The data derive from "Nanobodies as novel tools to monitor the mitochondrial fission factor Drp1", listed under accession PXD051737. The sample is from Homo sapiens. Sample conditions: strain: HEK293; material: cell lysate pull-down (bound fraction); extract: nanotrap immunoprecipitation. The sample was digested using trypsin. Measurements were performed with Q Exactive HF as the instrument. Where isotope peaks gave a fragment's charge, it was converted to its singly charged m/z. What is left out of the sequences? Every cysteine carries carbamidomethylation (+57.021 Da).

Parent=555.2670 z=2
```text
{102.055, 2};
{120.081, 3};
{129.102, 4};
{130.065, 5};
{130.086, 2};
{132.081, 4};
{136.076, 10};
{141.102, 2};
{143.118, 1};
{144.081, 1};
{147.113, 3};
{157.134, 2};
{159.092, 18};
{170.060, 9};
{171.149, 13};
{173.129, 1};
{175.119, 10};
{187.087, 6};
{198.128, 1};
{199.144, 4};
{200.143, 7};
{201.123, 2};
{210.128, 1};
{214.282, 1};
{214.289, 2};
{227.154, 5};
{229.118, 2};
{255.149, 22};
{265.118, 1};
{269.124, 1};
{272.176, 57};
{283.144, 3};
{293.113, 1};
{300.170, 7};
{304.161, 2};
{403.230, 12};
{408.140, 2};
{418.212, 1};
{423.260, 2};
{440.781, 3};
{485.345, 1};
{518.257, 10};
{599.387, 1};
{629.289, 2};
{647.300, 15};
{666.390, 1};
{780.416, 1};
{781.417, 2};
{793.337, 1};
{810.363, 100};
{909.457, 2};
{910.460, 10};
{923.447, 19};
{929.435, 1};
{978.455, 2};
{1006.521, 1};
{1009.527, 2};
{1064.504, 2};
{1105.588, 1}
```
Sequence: WIYEDVER
Est. probability: 99%
Elemental formula: C51H72N12O16; Monoisotopic mass: 1108.5189 Da; Backbone bonds with an ion: 7 of 7; Residues the ladder does not order: none
Ions assigned: 102.055 (E immonium) | 136.076 (Y immonium) | 159.092 (W immonium) | 175.119 (y1) | 201.123 (int VE-28) | 229.118 (int VE) | 265.118 (int YE-28) | 272.176 (a2) | 293.113 (int YE) | 300.170 (b2) | 304.161 (y2) | 403.230 (y3) | 408.140 (int YED) | 518.257 (y4) | 629.289 (y5-18) | 647.300 (y5) | 793.337 (y6-17) | 810.363 (y6) | 923.447 (y7)